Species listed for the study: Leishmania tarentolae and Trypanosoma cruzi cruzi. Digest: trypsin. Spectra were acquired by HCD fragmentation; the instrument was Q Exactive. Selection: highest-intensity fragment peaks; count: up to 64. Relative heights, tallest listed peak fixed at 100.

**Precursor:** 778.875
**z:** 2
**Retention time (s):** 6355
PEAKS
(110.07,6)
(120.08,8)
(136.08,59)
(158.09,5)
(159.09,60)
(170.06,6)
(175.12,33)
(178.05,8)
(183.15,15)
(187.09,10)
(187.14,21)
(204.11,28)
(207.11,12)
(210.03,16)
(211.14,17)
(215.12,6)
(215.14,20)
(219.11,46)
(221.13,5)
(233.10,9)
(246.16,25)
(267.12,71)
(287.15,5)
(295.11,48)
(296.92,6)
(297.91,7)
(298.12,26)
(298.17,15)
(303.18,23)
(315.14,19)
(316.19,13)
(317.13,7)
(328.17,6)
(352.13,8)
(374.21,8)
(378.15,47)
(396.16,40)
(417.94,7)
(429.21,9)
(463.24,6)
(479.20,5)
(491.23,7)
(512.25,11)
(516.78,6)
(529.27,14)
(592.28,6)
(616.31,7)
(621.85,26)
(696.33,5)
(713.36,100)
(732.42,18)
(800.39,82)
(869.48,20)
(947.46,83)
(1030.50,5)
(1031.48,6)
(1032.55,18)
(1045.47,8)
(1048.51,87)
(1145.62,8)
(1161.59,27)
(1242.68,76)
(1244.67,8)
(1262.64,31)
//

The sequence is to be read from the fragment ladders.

For the precursor at m/z 778.875 in charge state 2+, the neutral mass is 1555.735 Da.

y ions: C-terminus first, starting mass water plus a proton (19.018):
y1 175.12: +156.10 = R
y2 303.18: +128.06 = Q
y4 529.27: +226.09 = a gap that could be E + P
y5 616.31: +87.04 = S
y6 713.36: +97.05 = P
y7 800.39: +87.03 = S
y8 947.46: +147.07 = F
y9 1048.51: +101.05 = T
y10 1161.59: +113.08 = L/I
y11 1262.64: +101.05 = T
Gap from the last y ion to MH+: 294.10 = a gap that could be F + M(+15.99), or M + Y

b ladder, starting at 1.007 for a proton, read from the N-terminus:
b2 295.11: +294.10 = a gap that could be F + M(+15.99), or M + Y
b3 396.16: +101.05 = T

So far the sequence reads [294.10]TLTFSPS[226.09]QR, with masses in place of the unread parts. Leu and Ile weigh the same, so both are written L.

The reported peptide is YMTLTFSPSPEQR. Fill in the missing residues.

- YM: calculated 294.104, observed 294.10
- PE: calculated 226.095, observed 226.09
The whole peptide comes to 1555.734 Da, against 1555.735 measured.

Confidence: 99%
Fragment assignments: 120.08: imm(F); 136.08: imm(Y); 158.09: y(1)-NH3; 175.12: y(1); 187.14: int. TL-CO; 215.14: int. TL; 233.10: int. MT; 267.12: a(2); 295.11: b(2); 298.17: int. TLT-H2O; 303.18: y(2); 316.19: int. TLT; 378.15: b(3)-H2O; 396.16: b(3); 491.23: b(4)-H2O; 512.25: y(4)-NH3; 529.27: y(4); 592.28: b(5)-H2O; 616.31: y(5); 696.33: y(6)-NH3; 713.36: y(6); 800.39: y(7); 947.46: y(8); 1030.50: y(9)-H2O; 1031.48: y(9)-NH3; 1048.51: y(9); 1161.59: y(10); 1262.64: y(11)